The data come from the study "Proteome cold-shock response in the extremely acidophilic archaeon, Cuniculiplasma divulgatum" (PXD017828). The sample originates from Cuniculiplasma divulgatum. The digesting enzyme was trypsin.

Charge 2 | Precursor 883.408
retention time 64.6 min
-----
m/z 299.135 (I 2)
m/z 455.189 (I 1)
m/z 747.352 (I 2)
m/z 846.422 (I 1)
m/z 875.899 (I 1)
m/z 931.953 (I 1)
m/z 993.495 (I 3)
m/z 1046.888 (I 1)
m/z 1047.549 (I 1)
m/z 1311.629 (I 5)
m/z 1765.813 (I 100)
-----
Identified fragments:
m/z 299.135: a2
m/z 455.189: b3
m/z 747.352: y6
m/z 846.422: y7
m/z 993.495: y8
m/z 1311.629: y11
m/z 1765.813: prec
Sequence: YYQGNFFVDQLEDK (prob. 90%)
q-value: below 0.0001
Source protein: Glycine/serine hydroxymethyltransferase (CPM_1945, A0A1N5WVT8)
Protein's organism: Cuniculiplasma divulgatum
Observed mass: 1764.801 Da